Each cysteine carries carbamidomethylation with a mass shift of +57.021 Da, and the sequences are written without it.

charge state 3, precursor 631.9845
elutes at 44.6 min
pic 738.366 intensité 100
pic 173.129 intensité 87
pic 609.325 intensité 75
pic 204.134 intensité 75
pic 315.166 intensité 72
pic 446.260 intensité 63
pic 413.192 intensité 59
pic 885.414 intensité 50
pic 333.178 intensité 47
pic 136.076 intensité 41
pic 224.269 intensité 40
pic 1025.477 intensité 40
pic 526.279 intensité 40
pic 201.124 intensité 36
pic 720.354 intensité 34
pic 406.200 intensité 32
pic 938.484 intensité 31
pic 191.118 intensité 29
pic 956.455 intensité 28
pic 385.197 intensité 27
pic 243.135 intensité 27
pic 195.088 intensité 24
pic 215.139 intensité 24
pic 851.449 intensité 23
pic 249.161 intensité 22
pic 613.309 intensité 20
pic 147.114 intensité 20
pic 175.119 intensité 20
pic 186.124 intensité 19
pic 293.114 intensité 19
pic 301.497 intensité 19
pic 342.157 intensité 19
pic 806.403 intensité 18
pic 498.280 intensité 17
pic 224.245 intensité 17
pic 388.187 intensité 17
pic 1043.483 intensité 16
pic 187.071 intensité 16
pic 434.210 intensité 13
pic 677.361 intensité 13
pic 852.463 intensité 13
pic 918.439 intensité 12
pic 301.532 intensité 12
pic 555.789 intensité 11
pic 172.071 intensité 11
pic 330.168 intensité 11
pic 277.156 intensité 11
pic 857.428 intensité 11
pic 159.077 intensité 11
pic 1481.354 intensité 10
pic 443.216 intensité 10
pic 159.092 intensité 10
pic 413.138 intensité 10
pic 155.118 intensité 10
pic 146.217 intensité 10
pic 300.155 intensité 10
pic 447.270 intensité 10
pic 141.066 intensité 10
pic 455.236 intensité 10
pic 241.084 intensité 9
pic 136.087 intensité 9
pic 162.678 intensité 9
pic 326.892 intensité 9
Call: AFGHISTGGGASLEYLEGK, 0.99
Chemical formula: C84H128N22O28
Monoisotopic mass: 1892.9268 Da
Mass error: +2.5 ppm
Share of listed intensity explained: 83%
Bond coverage: 12 of 18
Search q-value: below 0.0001
From protein: Phosphoglycerate kinase (pgk, A0ABY6I3F0)
Order taken from the database: A1-H4, T7-G10
Assigned peaks:
136.076  Imm-Y
141.066  int(TG-H2O)
147.114  y1
159.077  int(TG)
172.071  int(GGG)
173.129  int(IS-CO)
186.124  y2-H2O
187.071  int(EG)
191.118  a2
195.088  int(GH)
201.124  int(IS)
204.134  y2
215.139  int(LE-CO)
243.135  int(LE)
249.161  int(YL-CO)
277.156  int(YL)
293.114  int(EY)
300.155  int(LEG)
315.166  y3-H2O
330.168  int(SLE)
333.178  y3
342.157  int(FGH)
385.197  a4
388.187  int(LEY-H2O)
406.200  int(LEY)
413.192  b4
434.210  b10-H2O++
443.216  b10++
446.260  y4
498.280  a5
526.279  b5
609.325  y5
613.309  b6
720.354  y6-H2O
738.366  y6
851.449  y7
857.428  a10
885.414  b10
938.484  y8
956.455  b11
1025.477  b12-H2O
1043.483  b12

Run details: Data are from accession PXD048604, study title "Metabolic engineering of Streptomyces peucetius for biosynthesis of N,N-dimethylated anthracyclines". The origin of the sample is Streptomyces peucetius subsp. caesius. Proteins were subjected to digestion with trypsin. Setup: Q Exactive HF, HCD.